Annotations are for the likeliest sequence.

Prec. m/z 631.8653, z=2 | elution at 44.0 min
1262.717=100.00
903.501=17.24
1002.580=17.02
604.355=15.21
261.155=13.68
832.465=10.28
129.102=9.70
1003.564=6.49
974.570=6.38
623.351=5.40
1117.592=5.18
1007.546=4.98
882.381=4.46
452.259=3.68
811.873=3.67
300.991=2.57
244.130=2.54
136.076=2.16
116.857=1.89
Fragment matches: 261.16 y(2) +NK, 1007.55 y(9), 832.47 b(7), 903.50 b(8) +A, 452.26 b(8) 2+, 1002.58 b(9) +V, 129.10 y(1)-H2O, 244.13 y(2)-NH3, 974.57 a(9), 623.35 p-NH3 2+, 1262.72 p, 136.08 immonium Y
Matches:
1. VRQALTYAVNK, 0.90
PTMs: none | Elemental formula: C56H95N17O16 | Intensity explained: 83% | Cleavages seen: 4 of 10 | Precursor neutral mass: 1261.716 Da

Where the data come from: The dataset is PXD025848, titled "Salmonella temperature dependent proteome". Sample: Salmonella enterica subsp. enterica serovar Typhimurium str. 14028S. The study examines how Salmonella Typhimurium adapts its proteome to growth outside the host, combining nutrient-rich (LB) or minimal (PCN) medium with growth temperatures from 8 °C to 37 °C. Whole-cell lysates of wild-type cultures at late-log phase were analysed by label-free quantification, with three biological replicates per condition. Each lower temperature was compared with 37 °C in the same medium. Experimental condition: strain: 14028s (NCTC 12023); genotype: wild type; material: whole cell lysate; treatment: growth temperature 20 °C; medium: LB medium. Enzyme used for proteolysis: trypsin. The instrument was Q Exactive.